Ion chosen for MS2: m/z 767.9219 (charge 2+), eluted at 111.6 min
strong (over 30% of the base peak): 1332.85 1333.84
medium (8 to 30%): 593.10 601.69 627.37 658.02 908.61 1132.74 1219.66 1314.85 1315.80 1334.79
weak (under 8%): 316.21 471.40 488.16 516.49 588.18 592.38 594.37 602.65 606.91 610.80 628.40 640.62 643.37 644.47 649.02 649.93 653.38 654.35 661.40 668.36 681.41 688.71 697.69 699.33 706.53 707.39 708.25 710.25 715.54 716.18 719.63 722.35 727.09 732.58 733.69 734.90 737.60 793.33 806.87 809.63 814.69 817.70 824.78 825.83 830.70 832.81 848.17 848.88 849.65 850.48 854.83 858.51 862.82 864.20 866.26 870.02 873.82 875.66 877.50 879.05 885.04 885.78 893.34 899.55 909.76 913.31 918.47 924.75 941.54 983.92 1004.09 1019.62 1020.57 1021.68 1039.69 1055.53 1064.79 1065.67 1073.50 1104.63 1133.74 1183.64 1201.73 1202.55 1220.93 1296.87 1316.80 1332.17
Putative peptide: DLLEGVKYTLSLPS - very strong
Modifications: none; Chemical formula: C70H115N15O23; Theoretical neutral mass: 1533.8290 Da; Precursor error: +0.1 ppm; Explained intensity: 49%; Bond coverage: 6 of 13; Neutral mass: 1533.829 Da
Marked peaks: b12 = 1332.85, b12 isotope = 1333.84, b6 = 627.37, b10 = 1132.74, b12-H2O = 1314.85, b11 = 1219.66, b12-H2O++ = 658.02, y8 = 908.61, b9 = 1019.62, b11-H2O = 1201.73, b6 isotope = 628.40, y8 isotope = 909.76, b10 isotope = 1133.74, b11-H2O isotope = 1202.55, b9 isotope = 1020.57, y3 = 316.21, b4 = 471.40, y5 = 516.49

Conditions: Sample source (organism): Schizosaccharomyces pombe OY26. Digestion enzyme: Asp-N. Data were collected with CID fragmentation on LTQ Orbitrap Elite. Low-resolution MS/MS; allow 0.5 m/z on fragment masses.